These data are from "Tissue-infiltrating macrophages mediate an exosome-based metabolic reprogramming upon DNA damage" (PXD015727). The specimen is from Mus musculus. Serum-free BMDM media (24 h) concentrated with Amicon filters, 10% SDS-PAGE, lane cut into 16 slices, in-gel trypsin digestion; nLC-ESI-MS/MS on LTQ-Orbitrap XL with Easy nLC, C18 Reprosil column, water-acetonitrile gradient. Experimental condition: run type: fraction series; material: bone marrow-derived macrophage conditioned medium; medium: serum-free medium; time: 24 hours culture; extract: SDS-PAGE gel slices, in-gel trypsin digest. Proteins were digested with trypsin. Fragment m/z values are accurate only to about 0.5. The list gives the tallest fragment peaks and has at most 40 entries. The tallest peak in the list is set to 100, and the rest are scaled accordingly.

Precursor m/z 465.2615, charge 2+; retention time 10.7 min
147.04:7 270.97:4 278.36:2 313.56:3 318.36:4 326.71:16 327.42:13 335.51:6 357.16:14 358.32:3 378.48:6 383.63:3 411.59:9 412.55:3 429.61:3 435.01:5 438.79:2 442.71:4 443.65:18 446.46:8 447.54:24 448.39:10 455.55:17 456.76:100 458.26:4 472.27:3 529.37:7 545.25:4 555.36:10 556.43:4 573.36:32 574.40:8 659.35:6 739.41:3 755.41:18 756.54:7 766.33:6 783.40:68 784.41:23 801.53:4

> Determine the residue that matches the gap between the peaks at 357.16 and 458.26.
The gap amounts to 101.10; the matching residue is threonine (T) at residue mass 101.05.

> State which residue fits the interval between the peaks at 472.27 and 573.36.
The peaks are 101.09 apart, matching threonine (T) with residue mass 101.05.

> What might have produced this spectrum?
NRSNTPIK
Probability: 99%
Not ruled out: none found

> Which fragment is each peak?
147.04 (y1), 270.97 (b2), 357.16 (y3), 458.26 (y4), 472.27 (b4), 545.25 (a5), 555.36 (b5-H2O or y5-NH3), 573.36 (b5), 574.40 (b5 iso1), 659.35 (y6), 755.41 (a7), 766.33 (b7-NH3), 783.40 (b7), 784.41 (b7 iso1)

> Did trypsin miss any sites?
Cleavage was missed after R2, for a total of 1.

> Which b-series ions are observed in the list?
b2, b4, b5 and b7.